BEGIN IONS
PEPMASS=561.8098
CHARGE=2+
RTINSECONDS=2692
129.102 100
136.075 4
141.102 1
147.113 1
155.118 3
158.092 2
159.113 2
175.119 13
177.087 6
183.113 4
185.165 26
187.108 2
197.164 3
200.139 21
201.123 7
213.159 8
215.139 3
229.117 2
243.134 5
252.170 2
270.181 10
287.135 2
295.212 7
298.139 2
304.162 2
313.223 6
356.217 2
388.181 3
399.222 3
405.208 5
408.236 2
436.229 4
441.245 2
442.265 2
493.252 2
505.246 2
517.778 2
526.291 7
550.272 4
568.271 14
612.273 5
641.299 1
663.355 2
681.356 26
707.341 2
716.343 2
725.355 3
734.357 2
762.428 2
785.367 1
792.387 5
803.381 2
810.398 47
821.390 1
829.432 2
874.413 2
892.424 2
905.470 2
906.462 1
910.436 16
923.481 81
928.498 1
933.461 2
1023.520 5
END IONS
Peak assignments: 175.119 = y1, 304.162 = y2, 405.208 = y3, 568.271 = y4, 681.356 = y5, 810.398 = y6, 923.481 = y7, 526.291 = y8²⁺, 200.139 = b2, 313.223 = b3, 442.265 = b4, 158.092 = y1-NH3, 287.135 = y2-NH3, 388.181 = y3-NH3, 792.387 = y6-H2O, 905.470 = y7-H2O, 906.462 = y7-NH3, 517.778 = y8-NH3²⁺, 183.113 = b2-NH3, 295.212 = b3-H2O, 215.139 = internal LE-CO, 243.134 = internal LE, 356.217 = internal LEL, 136.075 = Y immonium
Candidate sequences:
* AKLELYTER | 0.99
Calculated monoisotopic mass: 1121.6081 Da
Bonds covered: 8 of 8
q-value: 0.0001
Protein match: RCK N-terminal domain-containing protein (MARPO_0055s0072, A0A2R6WVD4)
Location: 347-355
Taxon: Marchantia polymorpha
Observed mass: 1121.605 Da
Order not fixed by the main ion series: none

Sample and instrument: Organism(s): Marchantia polymorpha. Enzyme used for proteolysis: trypsin. Data were collected with HCD fragmentation on Orbitrap Exploris 480.